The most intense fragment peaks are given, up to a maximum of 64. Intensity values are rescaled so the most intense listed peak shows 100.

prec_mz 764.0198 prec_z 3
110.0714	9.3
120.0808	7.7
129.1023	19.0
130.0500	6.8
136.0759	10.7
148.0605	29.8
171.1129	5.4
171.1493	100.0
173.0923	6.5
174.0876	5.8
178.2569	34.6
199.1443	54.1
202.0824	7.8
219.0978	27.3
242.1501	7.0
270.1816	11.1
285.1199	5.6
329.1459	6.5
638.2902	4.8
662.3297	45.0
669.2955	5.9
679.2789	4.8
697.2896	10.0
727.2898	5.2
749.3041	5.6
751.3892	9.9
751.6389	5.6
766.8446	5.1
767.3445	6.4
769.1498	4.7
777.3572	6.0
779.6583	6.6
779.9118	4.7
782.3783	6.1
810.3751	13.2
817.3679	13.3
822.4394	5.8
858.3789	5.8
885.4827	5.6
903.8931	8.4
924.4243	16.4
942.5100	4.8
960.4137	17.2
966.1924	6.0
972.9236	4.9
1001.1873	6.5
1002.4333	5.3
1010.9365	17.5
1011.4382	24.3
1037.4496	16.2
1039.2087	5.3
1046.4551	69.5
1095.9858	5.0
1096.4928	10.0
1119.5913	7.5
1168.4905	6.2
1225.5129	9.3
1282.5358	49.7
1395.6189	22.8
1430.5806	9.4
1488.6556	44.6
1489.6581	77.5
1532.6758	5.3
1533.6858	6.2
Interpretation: VVATNGDTHLGGEDFDQRVME 0.99
PTMs: none; Precursor mass error: +1.9 ppm; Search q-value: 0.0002; From protein: Endoplasmic reticulum chaperone BiP (HSPA5, P11021); Residues the ladder does not order: N5-D7, E13-D14, Q17-M20
Labelled peaks:
110.0714	9.3 imm. H
120.0808	7.7 imm. F
129.1023	19.0 ?
130.0500	6.8 y1-H2O+
136.0759	10.7 ?
148.0605	29.8 y1+
171.1129	5.4 int(VA)
171.1493	100.0 a2+
173.0923	6.5 int(AT)
174.0876	5.8 ?
178.2569	34.6 ?
199.1443	54.1 b2+
202.0824	7.8 ?
219.0978	27.3 ?
242.1501	7.0 ?
270.1816	11.1 b3+
285.1199	5.6 ?
329.1459	6.5 ?
638.2902	4.8 ?
662.3297	45.0 y5+
669.2955	5.9 ?
679.2789	4.8 ?
697.2896	10.0 ?
727.2898	5.2 ?
749.3041	5.6 ?
751.3892	9.9 ?
751.6389	5.6 ?
766.8446	5.1 y13++
767.3445	6.4 y13++ iso1
769.1498	4.7 ?
777.3572	6.0 y6+
779.6583	6.6 ?
779.9118	4.7 ?
782.3783	6.1 ?
810.3751	13.2 ?
817.3679	13.3 y14++
822.4394	5.8 ?
858.3789	5.8 ?
885.4827	5.6 ?
903.8931	8.4 ?
924.4243	16.4 y7+
942.5100	4.8 ?
960.4137	17.2 y17++
966.1924	6.0 ?
972.9236	4.9 ?
1001.1873	6.5 ?
1002.4333	5.3 ?
1010.9365	17.5 y18++
1011.4382	24.3 y18++ iso1
1037.4496	16.2 y19-H2O++
1039.2087	5.3 ?
1046.4551	69.5 y19++
1095.9858	5.0 y20++
1096.4928	10.0 y20++ iso1
1119.5913	7.5 ?
1168.4905	6.2 y9+
1225.5129	9.3 y10+
1282.5358	49.7 y11+
1395.6189	22.8 y12+
1430.5806	9.4 ?
1488.6556	44.6 ?
1489.6581	77.5 ?
1532.6758	5.3 y13+
1533.6858	6.2 y13+ iso1

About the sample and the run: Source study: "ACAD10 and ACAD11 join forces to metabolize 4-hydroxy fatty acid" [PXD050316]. This sample is of Homo sapiens origin. For digestion, Glu-C was used. How were the spectra acquired? On Orbitrap Fusion Lumos, using HCD.